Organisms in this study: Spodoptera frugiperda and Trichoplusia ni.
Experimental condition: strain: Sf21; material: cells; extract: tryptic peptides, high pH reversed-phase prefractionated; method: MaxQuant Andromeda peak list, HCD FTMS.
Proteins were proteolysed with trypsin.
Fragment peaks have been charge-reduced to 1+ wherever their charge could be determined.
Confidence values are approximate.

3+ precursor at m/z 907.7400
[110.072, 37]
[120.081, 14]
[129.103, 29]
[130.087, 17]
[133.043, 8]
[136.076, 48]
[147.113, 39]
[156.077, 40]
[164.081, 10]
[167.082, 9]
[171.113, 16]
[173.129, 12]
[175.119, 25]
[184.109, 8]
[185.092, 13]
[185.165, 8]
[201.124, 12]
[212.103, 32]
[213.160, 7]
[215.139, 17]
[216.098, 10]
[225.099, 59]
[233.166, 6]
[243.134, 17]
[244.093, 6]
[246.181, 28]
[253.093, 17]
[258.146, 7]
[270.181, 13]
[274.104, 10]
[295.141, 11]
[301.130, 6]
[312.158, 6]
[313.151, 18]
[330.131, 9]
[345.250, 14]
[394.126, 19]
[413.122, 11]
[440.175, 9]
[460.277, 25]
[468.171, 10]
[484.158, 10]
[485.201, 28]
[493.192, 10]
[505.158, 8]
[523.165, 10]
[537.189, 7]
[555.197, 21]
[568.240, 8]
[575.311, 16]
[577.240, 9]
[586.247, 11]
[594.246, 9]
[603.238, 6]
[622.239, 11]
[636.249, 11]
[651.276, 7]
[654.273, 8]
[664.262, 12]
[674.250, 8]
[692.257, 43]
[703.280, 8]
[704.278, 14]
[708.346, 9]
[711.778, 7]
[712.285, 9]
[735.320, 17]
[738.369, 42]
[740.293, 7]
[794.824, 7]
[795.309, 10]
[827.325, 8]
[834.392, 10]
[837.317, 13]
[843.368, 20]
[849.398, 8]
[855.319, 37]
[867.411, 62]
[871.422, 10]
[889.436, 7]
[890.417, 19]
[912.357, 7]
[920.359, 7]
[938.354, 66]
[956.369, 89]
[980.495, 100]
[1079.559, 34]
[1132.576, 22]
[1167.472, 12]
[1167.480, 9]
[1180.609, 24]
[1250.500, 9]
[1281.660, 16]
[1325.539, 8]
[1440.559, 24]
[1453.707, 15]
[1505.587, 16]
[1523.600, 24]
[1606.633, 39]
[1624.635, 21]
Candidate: N[+0.9840]HC[+57.0215]AAHYTPNTGDTTVLEYDDVVK
Assignment confidence: very strong
PTMs: deamidation on N1 and carbamidomethylation on C3
Calculated mass: 2720.2024 Da
Precursor mass error: -1.6 ppm
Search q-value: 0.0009
Ion assignments: 980.495 [y8], 956.369 [b8], 938.354 [b8-H2O], 867.411 [y7], 225.099 [a2], 136.076 [immonium Y], 692.257 [b6], 738.369 [y6], 147.113 [y1], 110.072 [immonium H], 855.319 [b7], 1079.559 [y9], 212.103 [internal-PN], 129.103 [y1-H2O], 246.181 [y2], 485.201 [internal-PNTGD], 460.277 [y4], 1180.609 [y10], 1523.600 [b14-H2O], 1440.559 [b13], 555.197 [b5], 1624.635 [b15-H2O], 394.126 [internal-YDD], 313.151 [internal-TPN], 130.087 [y1-NH3], 243.134 [internal-LE], 253.093 [b2], 215.139 [internal-LE-CO], 1281.660 [y11], 1453.707 [y13], 345.250 [y3], 837.317 [b7-H2O], 201.124 [internal-TV], 664.262 [a6], 1167.472 [b10], 173.129 [y3^2], 295.141 [internal-TPN-H2O], 413.122 [b3], 586.247 [internal-PNTGDT], 493.192 [internal-YDDV], 484.158 [b4], 274.104 [internal-TGD], 523.165 [internal-EYDD], 216.098 [internal-NT], 1250.500 [b11-H2O], 712.285 [b13-H2O^2 13C], 330.131 [internal-DDV], 674.250 [b6-H2O], 185.165 [internal-VL-CO], 133.043 [immonium C(cam)], 827.325 [a7], 1325.539 [b12], 849.398 [y7-H2O], 184.109 [internal-PN-CO], 213.160 [internal-VL], 711.778 [b13-H2O^2], 537.189 [b5-H2O], 301.130 [internal-HY]